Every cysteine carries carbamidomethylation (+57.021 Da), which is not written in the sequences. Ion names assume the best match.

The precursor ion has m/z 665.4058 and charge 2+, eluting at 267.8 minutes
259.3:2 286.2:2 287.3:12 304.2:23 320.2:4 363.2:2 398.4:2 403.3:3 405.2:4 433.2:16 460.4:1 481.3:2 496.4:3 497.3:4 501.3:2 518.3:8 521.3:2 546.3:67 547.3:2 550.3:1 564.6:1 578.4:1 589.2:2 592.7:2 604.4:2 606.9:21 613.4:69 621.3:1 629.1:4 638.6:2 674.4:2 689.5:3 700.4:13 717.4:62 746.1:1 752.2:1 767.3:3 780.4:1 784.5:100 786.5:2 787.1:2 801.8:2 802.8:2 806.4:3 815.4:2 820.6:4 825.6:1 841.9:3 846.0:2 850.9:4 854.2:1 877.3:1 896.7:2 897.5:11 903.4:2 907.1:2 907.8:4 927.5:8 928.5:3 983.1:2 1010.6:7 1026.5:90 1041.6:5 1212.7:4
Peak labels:
304.2 → y2
403.3 → y3
613.4 → y5
784.5 → y6
897.5 → y7
1010.6 → y8
320.2 → b3
433.2 → b4
546.3 → b5
717.4 → b6
927.5 → b8
1026.5 → b9
1212.7 → b10
606.9 → b10++
286.2 → y2-H2O
767.3 → y6-NH3
700.4 → b6-NH3
405.2 → a4
518.3 → a5
786.5 → a7
547.3 → b5 iso1
928.5 → b8 iso1
Best hit: GYVIIK[+43.0058]PLVWV (confidence 90%)
Modified residues: carbamylation on K6; Calculated monoisotopic mass: 1328.7856 Da; Precursor error: +8.6 ppm; Explained intensity: 84%; Cleavages seen: 7 of 10; Species: Homo sapiens; Measured neutral mass: 1328.797 Da; Order not shown by the fragments: G1-V3, P7-L8

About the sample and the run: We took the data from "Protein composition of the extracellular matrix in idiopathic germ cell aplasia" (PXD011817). Sample organism: Homo sapiens. OCT-embedded testis decellularized; ECM solubilized in urea/thiourea/CHAPS/Zwittergent, FASP tryptic digestion, C18 StageTip desalting; nanoLC (EasyLC) on LTQ-Orbitrap, label-free MaxQuant LFQ quantification. The sample: material: testis decellularized extracellular matrix; clinical group: idiopathic non-obstructive azoospermia; extract: urea/thiourea/CHAPS/Zwittergent solubilized ECM proteins, tryptic FASP digest. The digest was prepared with trypsin. Analysis was carried out on LTQ Orbitrap. MS2 resolution: low (0.5 m/z tolerance).